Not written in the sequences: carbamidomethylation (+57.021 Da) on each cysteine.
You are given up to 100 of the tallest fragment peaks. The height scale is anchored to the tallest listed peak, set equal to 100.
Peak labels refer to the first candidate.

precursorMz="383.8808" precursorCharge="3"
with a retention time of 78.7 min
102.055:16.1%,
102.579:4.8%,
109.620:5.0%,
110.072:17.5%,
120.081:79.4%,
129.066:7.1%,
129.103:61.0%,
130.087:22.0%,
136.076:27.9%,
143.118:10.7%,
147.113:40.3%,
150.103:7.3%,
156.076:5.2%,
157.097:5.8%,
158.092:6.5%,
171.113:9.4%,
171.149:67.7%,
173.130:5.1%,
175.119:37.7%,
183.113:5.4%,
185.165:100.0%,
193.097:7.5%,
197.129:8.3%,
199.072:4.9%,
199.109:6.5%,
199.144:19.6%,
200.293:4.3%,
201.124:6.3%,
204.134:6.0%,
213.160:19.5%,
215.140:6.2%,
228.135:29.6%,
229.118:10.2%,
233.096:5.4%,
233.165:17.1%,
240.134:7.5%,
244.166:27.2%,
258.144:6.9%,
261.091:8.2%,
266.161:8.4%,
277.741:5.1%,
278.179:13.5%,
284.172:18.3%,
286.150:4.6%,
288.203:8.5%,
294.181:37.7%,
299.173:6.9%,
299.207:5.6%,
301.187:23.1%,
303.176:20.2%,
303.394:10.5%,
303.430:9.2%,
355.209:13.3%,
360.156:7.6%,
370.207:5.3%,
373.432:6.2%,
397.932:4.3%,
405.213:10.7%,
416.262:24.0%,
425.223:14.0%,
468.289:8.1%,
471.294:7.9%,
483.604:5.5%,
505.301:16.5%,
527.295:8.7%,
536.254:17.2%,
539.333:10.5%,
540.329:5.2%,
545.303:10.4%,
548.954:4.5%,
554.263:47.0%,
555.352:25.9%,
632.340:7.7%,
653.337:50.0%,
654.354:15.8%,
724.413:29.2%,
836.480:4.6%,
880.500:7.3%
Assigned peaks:
175.119,y1
303.176,y2
416.262,y3
545.303,y4
632.340,y5
258.144,b2
405.213,b3
158.092,y1-NH3
286.150,y2-NH3
527.295,y4-H2O
240.134,b2-H2O
102.055,immonium E
120.081,immonium F
Top candidate: KEFLSELQR (0.99)
Mods: none; Precursor error: +1.4 ppm; Bonds covered: 7 of 8; Protein match: Septin-8 (SEPTIN8, Q92599); Residues whose order the peaks leave open: K1-E2
Probably co-isolated: VVAGVANALAHK/3 at m/z 383.90, with y1 147.113, b2 199.144, y2 284.172, y3 355.209, y4 468.289, y5 539.333, y7 724.413, y9 880.500

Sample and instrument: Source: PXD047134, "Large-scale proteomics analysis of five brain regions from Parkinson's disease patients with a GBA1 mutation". The sample comes from Homo sapiens. Conditions of this sample: material: brain tissue; clinical group: idiopathic Parkinson's disease. Enzyme: trypsin. The measurements used Q Exactive HF as the mass spectrometer and HCD for fragmentation.